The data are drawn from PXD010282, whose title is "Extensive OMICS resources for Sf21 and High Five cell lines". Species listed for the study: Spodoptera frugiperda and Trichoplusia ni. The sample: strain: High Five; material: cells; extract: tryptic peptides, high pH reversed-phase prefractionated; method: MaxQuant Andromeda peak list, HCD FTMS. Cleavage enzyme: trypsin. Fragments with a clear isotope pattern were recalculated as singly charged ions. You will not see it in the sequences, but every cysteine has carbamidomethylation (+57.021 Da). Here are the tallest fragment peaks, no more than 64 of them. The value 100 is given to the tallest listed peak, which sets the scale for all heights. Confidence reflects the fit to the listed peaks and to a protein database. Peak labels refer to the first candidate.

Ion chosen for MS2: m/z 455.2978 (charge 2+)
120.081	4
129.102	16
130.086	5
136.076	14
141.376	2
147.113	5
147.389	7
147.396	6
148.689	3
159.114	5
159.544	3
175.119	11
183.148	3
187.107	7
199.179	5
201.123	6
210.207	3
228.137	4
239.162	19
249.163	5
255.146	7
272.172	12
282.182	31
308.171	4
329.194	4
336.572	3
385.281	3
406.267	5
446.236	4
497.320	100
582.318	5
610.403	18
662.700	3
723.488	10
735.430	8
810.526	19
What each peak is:
  175.12 y1 +R
  272.17 y2 +P
  497.32 y4 +PK
  249.16 y4^2
  610.40 y5 +L
  723.49 y6 +L
  810.53 y7 +S
  187.11 b2 +VS
  255.15 y2-NH3
  282.18 b3-H2O
  159.11 a2
  201.12 SL internal
Proposed peptides:
1. VSLLPKPR - confident, 99%
Molecular formula: C42H76N12O10 | Calculated mass: 908.5807 Da | Precursor error: +0.3 ppm | Backbone bonds with an ion: 6 of 7 | Neutral mass: 908.581 Da | Order not shown by the fragments: P5-K6